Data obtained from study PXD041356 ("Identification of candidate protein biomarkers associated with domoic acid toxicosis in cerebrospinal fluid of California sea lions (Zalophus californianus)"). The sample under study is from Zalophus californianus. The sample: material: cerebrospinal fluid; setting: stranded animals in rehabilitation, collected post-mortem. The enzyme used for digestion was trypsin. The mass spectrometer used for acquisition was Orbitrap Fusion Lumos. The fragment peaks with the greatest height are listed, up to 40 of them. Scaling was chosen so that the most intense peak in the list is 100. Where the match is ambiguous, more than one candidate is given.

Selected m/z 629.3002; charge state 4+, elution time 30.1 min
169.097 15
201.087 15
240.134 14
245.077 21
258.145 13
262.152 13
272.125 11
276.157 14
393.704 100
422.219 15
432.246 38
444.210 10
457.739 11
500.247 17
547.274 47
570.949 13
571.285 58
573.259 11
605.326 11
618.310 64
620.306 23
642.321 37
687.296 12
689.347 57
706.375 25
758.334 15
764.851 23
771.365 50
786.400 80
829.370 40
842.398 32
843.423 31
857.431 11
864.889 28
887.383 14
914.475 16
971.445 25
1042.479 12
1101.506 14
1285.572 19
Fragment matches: {"276.157": "y2 +EK", "432.246": "y4 +GV", "547.274": "y5 +D", "618.310": "y6 +A", "689.347": "y7 +A", "786.400": "y8 +P", "393.704": "y8^2", "857.431": "y9 +A", "1101.506": "y11 +DE", "500.247": "b5", "571.285": "b6 +A", "642.321": "b7 +A", "771.365": "b8 +E", "842.398": "b9 +A", "971.445": "b10 +E", "1042.479": "b11 +A", "1285.572": "b13 +NE", "764.851": "b15^2 +KD", "829.370": "b16^2 +E", "864.889": "b17^2 +A", "258.145": "y2-H2O", "169.097": "b2-NH3", "201.087": "internal-AE", "240.134": "internal-APA", "245.077": "internal-DE", "272.125": "internal-AAE", "444.210": "internal-KDEA"}
Interpretation: KGDAQAAEAEANEKDEAPAADGVEK - confident
Formula: C102H164N30O44; Calculated mass: 2513.1518 Da; Bonds covered: 17 of 24; Protein: Neuromodulin (GAP43, A0A6J2C9D1); Species: Zalophus californianus